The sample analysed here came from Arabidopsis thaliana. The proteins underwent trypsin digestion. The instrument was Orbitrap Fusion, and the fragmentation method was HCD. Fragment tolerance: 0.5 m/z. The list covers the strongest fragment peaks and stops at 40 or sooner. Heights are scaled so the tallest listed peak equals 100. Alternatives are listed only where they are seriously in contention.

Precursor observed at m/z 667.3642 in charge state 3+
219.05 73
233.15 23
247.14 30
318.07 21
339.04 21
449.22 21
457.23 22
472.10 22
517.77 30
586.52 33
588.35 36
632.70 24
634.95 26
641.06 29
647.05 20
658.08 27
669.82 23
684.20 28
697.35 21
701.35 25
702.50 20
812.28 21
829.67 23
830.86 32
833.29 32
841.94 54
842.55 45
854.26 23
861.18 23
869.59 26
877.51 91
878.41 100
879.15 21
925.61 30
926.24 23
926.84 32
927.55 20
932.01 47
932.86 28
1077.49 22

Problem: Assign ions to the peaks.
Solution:
588.35	y5
701.35	y6 +L
829.67	y7 +Q
841.94	y14++
877.51	y15++ +A
926.84	y16++ +V
247.14	b2 +M(ox)V
318.07	b3 +A
925.61	b8
586.52	b10++ +MD
457.23	y4-NH3
861.18	b15-H2O++
219.05	a2
812.28	b7 or b14-NH3++

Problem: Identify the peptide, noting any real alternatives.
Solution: M(ox)VAQRPLLMDQLNLVSR, confident